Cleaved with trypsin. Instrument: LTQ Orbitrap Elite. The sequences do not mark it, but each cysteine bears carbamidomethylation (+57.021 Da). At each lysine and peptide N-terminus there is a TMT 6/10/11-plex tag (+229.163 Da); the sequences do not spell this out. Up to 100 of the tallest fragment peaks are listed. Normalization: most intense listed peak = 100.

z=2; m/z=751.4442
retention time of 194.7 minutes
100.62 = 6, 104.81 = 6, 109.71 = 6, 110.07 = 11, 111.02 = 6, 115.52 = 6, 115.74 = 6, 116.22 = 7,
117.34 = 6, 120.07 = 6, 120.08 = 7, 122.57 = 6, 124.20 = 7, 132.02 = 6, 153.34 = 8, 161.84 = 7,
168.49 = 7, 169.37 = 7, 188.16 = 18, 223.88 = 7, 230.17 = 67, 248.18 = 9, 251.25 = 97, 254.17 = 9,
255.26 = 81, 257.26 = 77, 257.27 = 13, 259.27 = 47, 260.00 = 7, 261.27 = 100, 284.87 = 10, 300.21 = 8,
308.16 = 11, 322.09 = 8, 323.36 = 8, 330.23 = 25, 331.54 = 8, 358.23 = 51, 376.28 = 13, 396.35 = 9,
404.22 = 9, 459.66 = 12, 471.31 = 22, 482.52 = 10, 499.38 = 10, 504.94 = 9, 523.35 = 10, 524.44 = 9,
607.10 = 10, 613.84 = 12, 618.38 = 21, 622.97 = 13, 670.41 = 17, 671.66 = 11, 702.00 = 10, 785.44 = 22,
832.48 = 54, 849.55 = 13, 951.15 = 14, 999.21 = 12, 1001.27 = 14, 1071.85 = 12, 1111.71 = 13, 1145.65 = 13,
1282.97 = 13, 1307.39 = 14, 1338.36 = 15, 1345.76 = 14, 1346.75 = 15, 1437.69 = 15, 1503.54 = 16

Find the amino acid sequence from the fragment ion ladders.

At charge 2+, a precursor m/z of 751.4442 gives a neutral mass of 1500.874 Da.

y ions in order from the C-terminus, measured from water plus a proton (19.018):
y1 376.28: +357.26 = K(+229.16)
y2 523.35: +147.07 = F
y3 670.41: +147.06 = F
y4 785.44: +115.03 = D
MH+ exceeds the last y ion by 716.44, corresponding to residues not identified by this step

Series: b; read from: N-terminus; start: a proton (1.007):
b1 358.23: +357.22 = Q with the terminal +229.16
b2 471.31: +113.08 = L/I
b3 618.38: +147.07 = F
b5 832.48: +214.10 = tentatively D + V, order unknown
Delta (MH+ - H2O - last b): 651.39 = residues not identified by this step

Across the two ladders, b 618.38 to the complement of y 785.44: 99.07 = V

The matching sequence is QLFVDFFK, which has a calculated mass of 1500.875 Da. These steps cannot tell L from I.

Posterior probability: 0.99
Annotated peaks:
imm F 120.08
cleaved tag 230.17
a1 330.23
b1 358.23
y1 376.28
b2 471.31
y2 523.35
b3 618.38
y3 670.41
y4 785.44
b5 832.48